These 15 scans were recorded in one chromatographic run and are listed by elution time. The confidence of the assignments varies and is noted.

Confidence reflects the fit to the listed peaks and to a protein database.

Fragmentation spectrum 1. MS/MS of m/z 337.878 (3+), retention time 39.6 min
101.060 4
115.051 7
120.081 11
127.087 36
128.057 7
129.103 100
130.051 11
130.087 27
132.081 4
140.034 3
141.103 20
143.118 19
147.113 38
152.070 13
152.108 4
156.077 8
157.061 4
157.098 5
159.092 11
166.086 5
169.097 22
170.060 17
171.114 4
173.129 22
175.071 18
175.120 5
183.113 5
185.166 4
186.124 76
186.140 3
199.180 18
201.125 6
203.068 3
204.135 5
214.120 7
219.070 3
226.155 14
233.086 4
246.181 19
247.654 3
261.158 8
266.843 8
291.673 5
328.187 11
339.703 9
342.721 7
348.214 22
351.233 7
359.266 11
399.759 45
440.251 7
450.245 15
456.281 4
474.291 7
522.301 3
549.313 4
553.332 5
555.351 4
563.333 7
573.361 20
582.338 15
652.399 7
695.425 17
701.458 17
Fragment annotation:
* 147.11 = y1
* 246.18 = y2
* 359.27 = y3
* 474.29 = y4
* 573.36 = y5
* 701.46 = y6
* 351.23 = y6^2
* 399.76 = y7^2
* 266.84 = y7^3
* 214.12 = b2
* 129.10 = y1-H2O
* 130.09 = y1-NH3
* 456.28 = y4-H2O
* 555.35 = y5-H2O
* 342.72 = y6-NH3^2
* 261.16 = b5-NH3^2
* 186.12 = a2
* 328.19 = internal-VDI
* 440.25 = internal-PKVD
* 553.33 = internal-PKVDI
ID: NVPKVDIVK (very strong)

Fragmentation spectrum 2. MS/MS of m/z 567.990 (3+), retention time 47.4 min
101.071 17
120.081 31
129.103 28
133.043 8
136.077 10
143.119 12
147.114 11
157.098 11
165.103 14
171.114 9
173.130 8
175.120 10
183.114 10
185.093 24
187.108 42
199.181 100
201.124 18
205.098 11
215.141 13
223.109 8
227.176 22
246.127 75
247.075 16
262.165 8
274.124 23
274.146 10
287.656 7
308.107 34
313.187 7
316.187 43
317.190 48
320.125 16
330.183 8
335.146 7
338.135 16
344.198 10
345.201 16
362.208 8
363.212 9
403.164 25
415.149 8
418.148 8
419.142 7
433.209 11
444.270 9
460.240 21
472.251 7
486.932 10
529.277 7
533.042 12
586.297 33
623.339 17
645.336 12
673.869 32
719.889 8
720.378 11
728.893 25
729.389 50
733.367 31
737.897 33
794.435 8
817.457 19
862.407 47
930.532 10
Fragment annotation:
* 147.11 = y1
* 817.46 = y6
* 930.53 = y7
* 623.34 = y10^2
* 673.87 = y11^2
* 737.90 = y12^2
* 794.44 = y13^2
* 227.18 = b2
* 129.10 = y1-H2O
* 728.89 = y12-H2O^2
* 729.39 = y12-NH3^2
* 199.18 = a2
* 101.07 = immonium Q
ID: LIQTSDLIEEQRKK picked at isotope +1 (very strong)
Source protein: PPIase cyclophilin-type domain-containing protein (Mp_5g15470, A0AAF6BIN9)

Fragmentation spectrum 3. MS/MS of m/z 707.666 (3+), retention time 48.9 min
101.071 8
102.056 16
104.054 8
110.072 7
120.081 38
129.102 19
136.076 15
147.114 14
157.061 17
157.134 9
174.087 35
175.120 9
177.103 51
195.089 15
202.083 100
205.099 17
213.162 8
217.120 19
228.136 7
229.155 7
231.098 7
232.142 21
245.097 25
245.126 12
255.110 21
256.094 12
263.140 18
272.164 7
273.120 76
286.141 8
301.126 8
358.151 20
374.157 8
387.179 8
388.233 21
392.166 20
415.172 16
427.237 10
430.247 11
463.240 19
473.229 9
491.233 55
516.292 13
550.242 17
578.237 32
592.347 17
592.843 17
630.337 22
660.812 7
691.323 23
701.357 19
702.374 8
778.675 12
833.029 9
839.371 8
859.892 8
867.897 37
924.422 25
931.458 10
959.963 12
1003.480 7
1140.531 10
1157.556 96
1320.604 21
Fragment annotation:
* 175.12 = y1
* 232.14 = y2
* 388.23 = y4
* 516.29 = y5
* 630.34 = y6
* 701.36 = y7
* 931.46 = y9
* 1157.56 = y11
* 1320.60 = y12
* 660.81 = y12^2
* 839.37 = y15^2
* 867.90 = y16^2
* 924.42 = y17^2
* 959.96 = y18^2
* 1003.48 = y19^2
* 202.08 = b2
* 273.12 = b3
* 1140.53 = y11-NH3
* 255.11 = b3-H2O
* 256.09 = b3-NH3
* 174.09 = a2
* 245.13 = a3
* 195.09 = internal-GH
* 231.10 = internal-ET
* 358.15 = internal-YGH
* 415.17 = internal-GYGH
* 101.07 = immonium Q
* 102.06 = immonium E
* 110.07 = immonium H
* 136.08 = immonium Y
ID: NSALGYGHYPETEANQGVGR picked at isotope +1 (very strong)
Source protein: Uncharacterized protein (AXG93_3217s1250, A0A176VWC8)

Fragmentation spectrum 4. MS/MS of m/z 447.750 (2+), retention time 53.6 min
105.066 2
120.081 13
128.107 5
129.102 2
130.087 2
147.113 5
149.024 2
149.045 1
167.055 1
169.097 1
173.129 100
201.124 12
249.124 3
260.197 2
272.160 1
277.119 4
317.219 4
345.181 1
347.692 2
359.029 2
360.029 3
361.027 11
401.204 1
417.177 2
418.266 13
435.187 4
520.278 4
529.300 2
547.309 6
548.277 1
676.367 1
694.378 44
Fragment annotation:
* 147.11 = y1
* 260.20 = y2
* 317.22 = y3
* 418.27 = y4
* 547.31 = y5
* 694.38 = y6
* 347.69 = y6^2
* 201.12 = b2
* 129.10 = y1-H2O
* 130.09 = y1-NH3
* 529.30 = y5-H2O
* 676.37 = y6-H2O
* 173.13 = a2
* 249.12 = internal-FE-CO
* 272.16 = internal-TGI
* 277.12 = internal-FE
* 401.20 = internal-ETGI
* 435.19 = internal-FETG
* 120.08 = immonium F
ID: SIFETGIK (very strong)
Source protein: ATP synthase subunit beta, chloroplastic (atpB, P06284)

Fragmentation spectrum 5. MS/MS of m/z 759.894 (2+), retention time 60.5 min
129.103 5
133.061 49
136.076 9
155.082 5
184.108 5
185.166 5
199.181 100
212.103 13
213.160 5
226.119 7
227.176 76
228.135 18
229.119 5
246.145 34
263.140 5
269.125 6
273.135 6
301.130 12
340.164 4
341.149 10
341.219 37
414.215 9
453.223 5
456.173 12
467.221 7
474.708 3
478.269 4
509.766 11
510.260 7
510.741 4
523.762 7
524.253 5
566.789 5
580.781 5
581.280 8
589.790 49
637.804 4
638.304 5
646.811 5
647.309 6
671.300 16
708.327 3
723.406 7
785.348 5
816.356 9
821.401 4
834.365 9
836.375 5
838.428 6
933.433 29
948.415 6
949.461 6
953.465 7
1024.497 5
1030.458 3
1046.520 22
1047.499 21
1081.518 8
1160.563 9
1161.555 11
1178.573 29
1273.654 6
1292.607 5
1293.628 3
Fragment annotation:
* 133.06 = y1
* 246.15 = y2
* 723.41 = y6
* 838.43 = y7
* 953.47 = y8
* 1024.50 = y9
* 1081.52 = y10
* 1178.57 = y11
* 589.79 = y11^2
* 1292.61 = y12
* 646.81 = y12^2
* 227.18 = b2
* 341.22 = b3
* 1273.65 = b12
* 228.14 = y2-H2O
* 229.12 = y2-NH3
* 821.40 = y7-NH3
* 1160.56 = y11-H2O
* 1161.56 = y11-NH3
* 580.78 = y11-H2O^2
* 581.28 = y11-NH3^2
* 637.80 = y12-H2O^2
* 638.30 = y12-NH3^2
* 478.27 = b5-NH3
* 199.18 = a2
* 155.08 = internal-PG
* 184.11 = internal-NP-CO
* 185.17 = internal-VI-CO
* 212.10 = internal-NP
* 213.16 = internal-VI
* 226.12 = internal-PGA
* 263.14 = internal-YV
* 269.13 = internal-NPG
* 340.16 = internal-NPGA
* 341.15 = internal-PGAD
* 456.17 = internal-PGADD
* 136.08 = immonium Y
* 647.31 = y12^2 iso1
ID: IINPGADDSKYVIN (very strong)
Source protein: AAA+ ATPase domain-containing protein (AXG93_4324s1190, A0A176W1N3)

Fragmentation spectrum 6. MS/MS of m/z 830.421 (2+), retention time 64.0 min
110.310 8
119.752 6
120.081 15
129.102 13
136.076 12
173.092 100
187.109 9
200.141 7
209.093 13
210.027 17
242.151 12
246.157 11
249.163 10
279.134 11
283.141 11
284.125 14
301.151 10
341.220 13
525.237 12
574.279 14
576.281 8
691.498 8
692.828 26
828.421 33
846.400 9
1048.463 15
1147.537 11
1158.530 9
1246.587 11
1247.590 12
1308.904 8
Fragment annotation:
* 173.09 = y2
* 301.15 = y3
* 846.40 = b9
* 1048.46 = b11
* 1147.54 = b12
* 574.28 = b12^2
* 1246.59 = b13
* 283.14 = y3-H2O
* 284.13 = y3-NH3
* 242.15 = internal-LQ
* 341.22 = internal-VLQ
* 120.08 = immonium F
* 1247.59 = b13 iso1
ID: GAAGEQKGFSDVVLQPG (strong)

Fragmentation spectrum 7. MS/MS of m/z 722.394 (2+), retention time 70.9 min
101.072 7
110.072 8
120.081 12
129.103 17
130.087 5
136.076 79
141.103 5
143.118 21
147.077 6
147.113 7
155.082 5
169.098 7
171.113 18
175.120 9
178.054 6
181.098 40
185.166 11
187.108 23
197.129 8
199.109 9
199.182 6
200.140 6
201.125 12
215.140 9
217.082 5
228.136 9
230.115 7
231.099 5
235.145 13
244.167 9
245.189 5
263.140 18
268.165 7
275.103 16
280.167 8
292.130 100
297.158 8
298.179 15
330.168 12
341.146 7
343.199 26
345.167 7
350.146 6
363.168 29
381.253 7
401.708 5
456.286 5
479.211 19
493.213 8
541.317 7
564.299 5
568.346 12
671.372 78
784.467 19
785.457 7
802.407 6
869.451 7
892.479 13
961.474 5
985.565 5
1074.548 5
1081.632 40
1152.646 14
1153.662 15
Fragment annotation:
* 147.11 = y1
* 671.37 = y7
* 784.47 = y8
* 1081.63 = y11
* 541.32 = y11^2
* 292.13 = b2
* 363.17 = b3
* 129.10 = y1-H2O
* 130.09 = y1-NH3
* 200.14 = y2-H2O
* 201.13 = y2-NH3
* 275.10 = b2-NH3
* 141.10 = internal-AP-CO
* 155.08 = internal-PG
* 169.10 = internal-AP
* 171.11 = internal-PT-CO
* 181.10 = internal-PT-H2O
* 199.11 = internal-PT
* 268.17 = internal-IPG
* 280.17 = internal-PTV-H2O
* 297.16 = internal-QAP
* 298.18 = internal-PTV
* 341.15 = internal-PGAD
* 101.07 = immonium Q
* 136.08 = immonium Y
ID: YQAPTVIPGADLAK (moderate)

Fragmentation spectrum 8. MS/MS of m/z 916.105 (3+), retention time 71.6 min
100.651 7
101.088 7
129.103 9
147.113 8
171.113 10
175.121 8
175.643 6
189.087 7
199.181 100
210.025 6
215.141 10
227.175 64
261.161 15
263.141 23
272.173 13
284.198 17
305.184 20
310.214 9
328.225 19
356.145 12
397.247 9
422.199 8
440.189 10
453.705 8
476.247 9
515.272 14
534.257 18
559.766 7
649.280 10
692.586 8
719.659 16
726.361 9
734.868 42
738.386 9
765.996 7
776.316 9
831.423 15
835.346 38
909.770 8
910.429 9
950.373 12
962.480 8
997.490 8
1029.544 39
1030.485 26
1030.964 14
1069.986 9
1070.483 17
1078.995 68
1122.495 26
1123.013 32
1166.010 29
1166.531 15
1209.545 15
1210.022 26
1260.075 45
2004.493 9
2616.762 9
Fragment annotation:
* 147.11 = y1
* 305.18 = y3
* 534.26 = y5
* 649.28 = y6
* 835.35 = y8
* 950.37 = y9
* 1079.00 = y20^2
* 1122.50 = y21^2
* 1166.01 = y22^2
* 1209.55 = y23^2
* 1260.08 = y24^2
* 227.18 = b2
* 328.23 = b3
* 129.10 = y1-H2O
* 1069.99 = y20-H2O^2
* 1070.48 = y20-NH3^2
* 310.21 = b3-H2O
* 397.25 = b4-H2O
* 199.18 = a2
* 909.77 = prec-H2O^3
* 171.11 = internal-GL
* 189.09 = internal-TS
* 215.14 = internal-LT
ID: ILTSSSPPGLRPDTEMLDGEDNDASK picked at isotope +1 (strong)

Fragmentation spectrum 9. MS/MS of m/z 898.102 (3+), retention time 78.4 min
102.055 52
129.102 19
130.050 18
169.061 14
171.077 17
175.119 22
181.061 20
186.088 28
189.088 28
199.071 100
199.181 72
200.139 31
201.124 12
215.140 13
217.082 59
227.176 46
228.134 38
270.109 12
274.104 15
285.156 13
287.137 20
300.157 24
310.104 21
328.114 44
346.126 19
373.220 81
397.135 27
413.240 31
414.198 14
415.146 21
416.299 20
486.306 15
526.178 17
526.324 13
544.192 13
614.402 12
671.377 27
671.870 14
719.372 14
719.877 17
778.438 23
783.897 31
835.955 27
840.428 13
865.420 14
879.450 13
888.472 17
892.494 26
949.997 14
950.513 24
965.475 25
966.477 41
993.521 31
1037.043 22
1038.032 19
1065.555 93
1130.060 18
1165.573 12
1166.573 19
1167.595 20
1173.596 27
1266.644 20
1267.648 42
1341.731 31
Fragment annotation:
* 175.12 = y1
* 373.22 = y3
* 486.31 = y4
* 614.40 = y5
* 1341.73 = y12
* 671.38 = y12^2
* 778.44 = y14^2
* 835.96 = y15^2
* 892.49 = y16^2
* 950.00 = y17^2
* 993.52 = y18^2
* 1037.04 = y19^2
* 1065.56 = y20^2
* 1130.06 = y21^2
* 1173.60 = y22^2
* 217.08 = b2
* 346.13 = b3
* 199.07 = b2-H2O
* 328.11 = b3-H2O
* 415.15 = b4-H2O
* 544.19 = b5-H2O
* 102.06 = a1
* 189.09 = a2
* 215.14 = internal-TI
* 228.13 = internal-IGG
* 274.10 = internal-SEG
* 300.16 = internal-GEI
ID: ESESEGSSDIDTIGGEIEIEKIPTR picked at isotope +1 (very strong)

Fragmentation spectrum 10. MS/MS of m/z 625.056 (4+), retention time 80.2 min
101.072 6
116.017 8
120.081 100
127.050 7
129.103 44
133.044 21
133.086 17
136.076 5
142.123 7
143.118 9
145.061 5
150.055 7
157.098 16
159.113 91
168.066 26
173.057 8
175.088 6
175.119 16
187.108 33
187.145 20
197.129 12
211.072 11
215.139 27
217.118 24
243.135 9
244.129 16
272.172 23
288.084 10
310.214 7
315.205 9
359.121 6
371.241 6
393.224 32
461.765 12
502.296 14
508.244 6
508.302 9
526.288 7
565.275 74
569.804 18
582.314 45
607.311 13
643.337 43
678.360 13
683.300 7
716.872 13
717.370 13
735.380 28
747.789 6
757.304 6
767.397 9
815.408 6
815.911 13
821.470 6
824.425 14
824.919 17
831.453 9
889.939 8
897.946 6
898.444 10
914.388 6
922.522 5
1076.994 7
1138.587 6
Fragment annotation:
* 175.12 = y1
* 272.17 = y2
* 371.24 = y3
* 508.30 = y4
* 821.47 = y8
* 922.52 = y9
* 461.77 = y9^2
* 526.29 = y10^2
* 1138.59 = y11
* 569.80 = y11^2
* 643.34 = y12^2
* 716.87 = y13^2
* 767.40 = y14^2
* 824.43 = y15^2
* 897.95 = y16^2
* 187.11 = b2
* 244.13 = b3
* 815.41 = y15-H2O^2
* 815.91 = y15-NH3^2
* 683.30 = b8-H2O
* 159.11 = a2
* 129.10 = internal-VG-CO
* 145.06 = internal-GD-CO
* 157.10 = internal-VG
* 173.06 = internal-GD
* 197.13 = internal-VP
* 288.08 = internal-GDD
* 359.12 = internal-GDDA
* 120.08 = immonium F
* 717.37 = y13^2 iso1
* 824.92 = y15^2 iso1
* 898.44 = y16^2 iso1
ID: SVGVGDDAFNTFFSETGAGKHVPR picked at isotope +2 (very strong)
Source protein: Tubulin alpha chain (AXG93_2507s1070, A0A176W7C9)

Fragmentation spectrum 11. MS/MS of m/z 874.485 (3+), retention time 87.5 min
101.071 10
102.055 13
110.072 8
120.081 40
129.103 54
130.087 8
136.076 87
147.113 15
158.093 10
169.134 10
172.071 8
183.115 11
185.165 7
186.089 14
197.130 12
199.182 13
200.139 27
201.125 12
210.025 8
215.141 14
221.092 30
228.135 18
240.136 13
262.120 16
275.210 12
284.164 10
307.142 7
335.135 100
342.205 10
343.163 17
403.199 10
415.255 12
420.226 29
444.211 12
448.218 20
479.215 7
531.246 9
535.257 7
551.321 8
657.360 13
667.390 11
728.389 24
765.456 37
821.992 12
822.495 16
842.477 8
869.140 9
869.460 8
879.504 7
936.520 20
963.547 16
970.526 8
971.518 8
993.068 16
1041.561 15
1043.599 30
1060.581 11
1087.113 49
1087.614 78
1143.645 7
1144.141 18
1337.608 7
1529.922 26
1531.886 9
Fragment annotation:
* 147.11 = y1
* 275.21 = y2
* 551.32 = y4
* 963.55 = y8
* 667.39 = y11^2
* 1529.92 = y13
* 765.46 = y13^2
* 821.99 = y14^2
* 879.50 = y15^2
* 936.52 = y16^2
* 993.07 = y17^2
* 1043.60 = y18^2
* 1087.11 = y19^2
* 1143.65 = y20^2
* 221.09 = b2
* 335.14 = b3
* 448.22 = b4
* 535.26 = b5
* 129.10 = y1-H2O
* 130.09 = y1-NH3
* 307.14 = a3
* 420.23 = a4
* 169.13 = internal-PV-CO
* 172.07 = internal-GN
* 183.12 = internal-LS-H2O
* 197.13 = internal-PV
* 200.14 = internal-NL-CO
* 201.13 = internal-LS
* 215.14 = internal-TL
* 228.14 = internal-NL
* 342.21 = internal-VLE
* 343.16 = internal-LND
* 415.26 = internal-LSTL
* 444.21 = internal-TLND
* 102.06 = immonium E
* 120.08 = immonium F
* 136.08 = immonium Y
* 822.50 = y14^2 iso1
* 1087.61 = y19^2 iso1
* 1144.14 = y20^2 iso1
ID: YGNLSTLNDIPVLEKGEIIFEKK picked at isotope +1 (very strong)
Source protein: 50S ribosomal protein L31 (AXG93_167s1390, A0A176WNA1)

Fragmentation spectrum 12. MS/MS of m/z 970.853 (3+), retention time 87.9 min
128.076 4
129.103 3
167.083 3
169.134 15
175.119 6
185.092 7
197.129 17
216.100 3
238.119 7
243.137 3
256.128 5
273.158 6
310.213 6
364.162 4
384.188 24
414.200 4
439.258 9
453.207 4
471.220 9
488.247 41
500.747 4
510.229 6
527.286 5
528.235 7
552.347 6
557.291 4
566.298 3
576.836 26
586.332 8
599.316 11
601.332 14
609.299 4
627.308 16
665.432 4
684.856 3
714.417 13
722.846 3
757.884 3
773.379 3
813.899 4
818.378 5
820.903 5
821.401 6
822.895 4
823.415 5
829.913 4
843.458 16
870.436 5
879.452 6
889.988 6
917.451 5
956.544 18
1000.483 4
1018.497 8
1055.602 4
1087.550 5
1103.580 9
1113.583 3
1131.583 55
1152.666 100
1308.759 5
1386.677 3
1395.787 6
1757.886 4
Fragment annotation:
* 175.12 = y1
* 488.25 = y4
* 601.33 = y5
* 714.42 = y6
* 843.46 = y7
* 956.54 = y8
* 1152.67 = y10
* 576.84 = y10^2
* 1308.76 = y12
* 1395.79 = y13
* 889.99 = y17^2
* 185.09 = b2
* 818.38 = b8
* 917.45 = b9
* 1018.50 = b10
* 1131.58 = b11
* 566.30 = b11^2
* 757.88 = b15^2
* 829.91 = b17^2
* 1757.89 = b18
* 879.45 = b18^2
* 471.22 = y4-NH3
* 167.08 = b2-H2O
* 1000.48 = b10-H2O
* 500.75 = b10-H2O^2
* 557.29 = b11-H2O^2
* 684.86 = b14-H2O^2
* 820.90 = b17-H2O^2
* 821.40 = b17-NH3^2
* 870.44 = b18-H2O^2
* 169.13 = internal-VP-CO
* 197.13 = internal-VP
* 216.10 = internal-QS
* 238.12 = internal-PTG-H2O
* 243.14 = internal-IE
* 256.13 = internal-PTG
* 310.21 = internal-PVI
* 384.19 = internal-PSAQ
* 439.26 = internal-PVIE
ID: SPTGGRFDVTIPSAQSGVPVIEIIPSER picked at isotope +1 (very strong)

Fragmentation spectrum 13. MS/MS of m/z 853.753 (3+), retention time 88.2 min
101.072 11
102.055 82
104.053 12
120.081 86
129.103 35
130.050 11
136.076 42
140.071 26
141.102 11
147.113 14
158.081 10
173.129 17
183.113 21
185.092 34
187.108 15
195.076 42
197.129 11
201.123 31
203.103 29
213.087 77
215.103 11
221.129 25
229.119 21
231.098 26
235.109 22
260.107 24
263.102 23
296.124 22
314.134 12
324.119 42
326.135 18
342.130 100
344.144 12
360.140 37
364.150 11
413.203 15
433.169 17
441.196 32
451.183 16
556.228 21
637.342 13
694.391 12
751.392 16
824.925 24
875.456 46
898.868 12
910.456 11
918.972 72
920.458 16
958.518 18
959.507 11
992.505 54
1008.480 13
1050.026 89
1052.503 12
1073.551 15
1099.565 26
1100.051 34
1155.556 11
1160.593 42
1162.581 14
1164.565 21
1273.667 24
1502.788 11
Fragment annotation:
* 147.11 = y1
* 958.52 = y8
* 1073.55 = y9
* 1160.59 = y10
* 1273.67 = y11
* 637.34 = y11^2
* 751.39 = y13^2
* 824.93 = y14^2
* 875.46 = y15^2
* 918.97 = y16^2
* 992.51 = y17^2
* 1050.03 = y18^2
* 1099.57 = y19^2
* 231.10 = b2
* 360.14 = b3
* 129.10 = y1-H2O
* 910.46 = y16-NH3^2
* 1155.56 = y20-NH3^2
* 213.09 = b2-H2O
* 342.13 = b3-H2O
* 441.20 = b4-H2O
* 556.23 = b5-H2O
* 102.06 = a1
* 203.10 = a2
* 173.13 = internal-LS-CO
* 183.11 = internal-LS-H2O
* 187.11 = internal-VD-CO
* 201.12 = internal-LS
* 215.10 = internal-VD
* 229.12 = internal-EV
* 235.11 = internal-FS
* 263.10 = internal-DF
* 326.14 = internal-EVD-H2O
* 344.14 = internal-EVD
* 364.15 = internal-TFD
* 451.18 = internal-DFST
* 101.07 = immonium Q
* 120.08 = immonium F
ID: ETEVDFSTFDILSDEEVRQGLK picked at isotope +2 (very strong)
Source protein: Thioredoxin domain-containing protein (AXG93_17s1020, A0A176VHX6)

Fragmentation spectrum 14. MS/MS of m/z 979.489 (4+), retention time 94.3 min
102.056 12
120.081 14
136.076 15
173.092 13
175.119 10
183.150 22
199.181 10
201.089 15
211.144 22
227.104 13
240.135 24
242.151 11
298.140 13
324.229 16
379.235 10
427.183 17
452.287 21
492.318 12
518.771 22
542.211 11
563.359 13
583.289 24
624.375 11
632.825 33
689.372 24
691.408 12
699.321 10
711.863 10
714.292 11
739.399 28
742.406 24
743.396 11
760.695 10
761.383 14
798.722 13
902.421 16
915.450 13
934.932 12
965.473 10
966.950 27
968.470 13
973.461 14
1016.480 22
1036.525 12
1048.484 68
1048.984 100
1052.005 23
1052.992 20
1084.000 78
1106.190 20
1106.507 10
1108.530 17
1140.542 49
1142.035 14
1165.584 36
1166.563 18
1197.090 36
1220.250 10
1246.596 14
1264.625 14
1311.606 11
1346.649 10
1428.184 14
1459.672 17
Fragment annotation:
* 175.12 = y1
* 742.41 = y6
* 902.42 = y15^2
* 966.95 = y16^2
* 1048.48 = y17^2
* 699.32 = y17^3
* 1084.00 = y18^2
* 1140.54 = y19^2
* 760.70 = y19^3
* 1197.09 = y20^2
* 1246.60 = y21^2
* 1346.65 = y23^2
* 973.46 = y25^3
* 1016.48 = y17-CH4SO^2
* 1052.01 = y18-CH4SO^2
* 240.14 = b3-H2O
* 563.36 = b6-H2O
* 691.41 = b7-H2O
* 298.14 = internal-PEA
* 324.23 = internal-PLL
* 427.18 = internal-PEAE
* 452.29 = internal-PLLQ
* 624.38 = internal-PLLQAT
* 102.06 = immonium E
* 136.08 = immonium Y
* 1048.98 = y17^2 iso1
ID: ASVPLLQATDPEAEVLLAYEM[Oxidation]NGEELTRDHGYPLR picked at isotope +1 (strong)

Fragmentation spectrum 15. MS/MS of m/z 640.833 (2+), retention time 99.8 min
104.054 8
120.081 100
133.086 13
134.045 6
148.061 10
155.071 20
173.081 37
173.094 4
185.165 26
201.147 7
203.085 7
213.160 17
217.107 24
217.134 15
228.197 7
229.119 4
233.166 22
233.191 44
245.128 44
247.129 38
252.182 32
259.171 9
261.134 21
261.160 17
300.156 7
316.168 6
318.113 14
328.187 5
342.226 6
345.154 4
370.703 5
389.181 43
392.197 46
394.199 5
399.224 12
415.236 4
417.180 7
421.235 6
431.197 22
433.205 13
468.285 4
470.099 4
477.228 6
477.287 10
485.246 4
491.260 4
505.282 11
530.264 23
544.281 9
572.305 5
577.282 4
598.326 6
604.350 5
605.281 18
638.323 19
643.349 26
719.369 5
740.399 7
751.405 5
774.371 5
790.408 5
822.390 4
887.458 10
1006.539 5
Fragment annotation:
* 134.05 = y1
* 247.13 = y2
* 394.20 = y3
* 638.32 = y5
* 751.41 = y6
* 213.16 = b2
* 328.19 = b3
* 399.22 = b4
* 530.26 = b5
* 643.35 = b6
* 740.40 = b7
* 887.46 = b8
* 229.12 = y2-H2O
* 185.17 = a2
* 300.16 = internal-LDA
* 316.17 = internal-AML
* 318.11 = internal-DAM
* 392.20 = internal-PFF
* 431.20 = internal-LDAM
* 505.28 = internal-LPFF
* 104.05 = immonium M
* 120.08 = immonium F
ID: VLDAMLPFFID (very strong)

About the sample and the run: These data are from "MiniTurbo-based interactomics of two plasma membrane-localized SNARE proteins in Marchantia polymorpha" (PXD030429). The specimen is from Marchantia polymorpha. The study sets up miniTurbo-based proximity biotin labelling in the liverwort Marchantia polymorpha, using the plasma membrane SNARE proteins MpSYP12A and MpSYP13B as baits. Streptavidin pulldowns are compared with a Myc co-immunoprecipitation approach to identify candidate interactors of each SNARE. For digestion, trypsin was used. Fragmentation by HCD; spectra measured on Q Exactive.